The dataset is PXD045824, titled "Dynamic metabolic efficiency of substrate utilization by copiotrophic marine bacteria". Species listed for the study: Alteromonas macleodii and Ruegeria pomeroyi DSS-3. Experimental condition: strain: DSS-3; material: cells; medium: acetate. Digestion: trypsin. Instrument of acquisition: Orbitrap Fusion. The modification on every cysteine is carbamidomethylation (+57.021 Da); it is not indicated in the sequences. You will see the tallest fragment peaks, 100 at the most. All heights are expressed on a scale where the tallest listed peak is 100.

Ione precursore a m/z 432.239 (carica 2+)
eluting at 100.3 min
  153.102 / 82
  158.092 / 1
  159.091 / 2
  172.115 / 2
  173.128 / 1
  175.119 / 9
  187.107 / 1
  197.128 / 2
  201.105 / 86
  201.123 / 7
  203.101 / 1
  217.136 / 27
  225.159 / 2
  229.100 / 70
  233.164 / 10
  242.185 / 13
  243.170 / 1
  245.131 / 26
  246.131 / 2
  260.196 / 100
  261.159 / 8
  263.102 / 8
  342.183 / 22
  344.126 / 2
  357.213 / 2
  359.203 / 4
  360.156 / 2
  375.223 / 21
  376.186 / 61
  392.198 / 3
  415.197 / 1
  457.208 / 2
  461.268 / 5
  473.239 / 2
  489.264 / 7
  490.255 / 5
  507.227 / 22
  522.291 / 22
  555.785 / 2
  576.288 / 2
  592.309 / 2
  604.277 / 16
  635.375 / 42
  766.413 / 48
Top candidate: PMLFDLK, very strong, 99%
Formula: C41H66N8O10S
Cleavages seen: 5 of 6
Precursor neutral mass: 862.463 Da
Peak labels:
y(2) 260.196
a(2) 201.105
b(2) 229.100
int LFD 376.186
y(6) 766.413
y(5) 635.375
int ML-CO 217.136
int ML 245.131
y(4) 522.291
int MLFD 507.227
b(3) 342.183
y(3) 375.223
b(5) 604.277
y(2)-H2O 242.185
int LF-CO 233.164
int LF 261.159
int FD 263.102
int MLF 392.198
y(3)-H2O 357.213
y(2)-NH3 243.170